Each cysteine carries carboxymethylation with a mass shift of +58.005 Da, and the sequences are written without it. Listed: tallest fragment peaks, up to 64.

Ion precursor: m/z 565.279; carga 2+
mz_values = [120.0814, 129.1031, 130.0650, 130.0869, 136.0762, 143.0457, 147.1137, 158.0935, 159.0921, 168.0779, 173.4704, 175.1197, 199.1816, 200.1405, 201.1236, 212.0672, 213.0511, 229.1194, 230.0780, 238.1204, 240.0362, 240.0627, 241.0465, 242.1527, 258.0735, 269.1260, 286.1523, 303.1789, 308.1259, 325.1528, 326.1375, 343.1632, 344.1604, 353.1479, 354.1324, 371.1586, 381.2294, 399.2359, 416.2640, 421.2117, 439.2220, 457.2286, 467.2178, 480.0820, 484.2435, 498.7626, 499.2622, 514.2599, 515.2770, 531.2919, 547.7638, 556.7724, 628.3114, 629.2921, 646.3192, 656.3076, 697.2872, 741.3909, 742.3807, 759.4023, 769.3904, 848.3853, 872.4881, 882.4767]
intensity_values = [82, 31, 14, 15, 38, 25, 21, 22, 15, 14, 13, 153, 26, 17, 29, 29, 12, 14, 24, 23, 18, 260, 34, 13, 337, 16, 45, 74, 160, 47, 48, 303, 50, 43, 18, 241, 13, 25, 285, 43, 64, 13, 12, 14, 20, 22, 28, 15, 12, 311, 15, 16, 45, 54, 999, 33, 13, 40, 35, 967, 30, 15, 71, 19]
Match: (fo)-DNLLDDLQR 80%
Observed mass: 1128.543 Da
Fragment assignments: 646.32 = y5; 759.40 = y6; 258.07 = b2; 531.29 = y4; 343.16 = a3; 416.26 = y3; 240.06 = b2-H2O; 371.16 = b3; 175.12 = y1; 303.18 = y2; 872.49 = y7; 629.29 = y5-NH3; 286.15 = y2-NH3; 628.31 = y5-H2O; 353.15 = b3-H2O; 741.39 = y6-H2O; 742.38 = y6-NH3; 241.05 = b2-NH3; 201.12 = int(LD-CO); 399.24 = y3-NH3; 230.08 = a2; 158.09 = y1-NH3; 484.24 = b4; 354.13 = b3-NH3; 556.77 = p-NH3++; 514.26 = y4-NH3; 229.12 = int(LD); 457.23 = int(LLDD); 242.15 = int(LQ); 467.22 = b4-NH3

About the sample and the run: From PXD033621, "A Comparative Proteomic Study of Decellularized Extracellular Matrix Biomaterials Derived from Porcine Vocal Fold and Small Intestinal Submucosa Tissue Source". Organism of origin: Sus scrofa. Sample conditions: material: vocal fold; treatment: decellularized. The proteins had been digested by trypsin. Acquisition instrument: Orbitrap Fusion.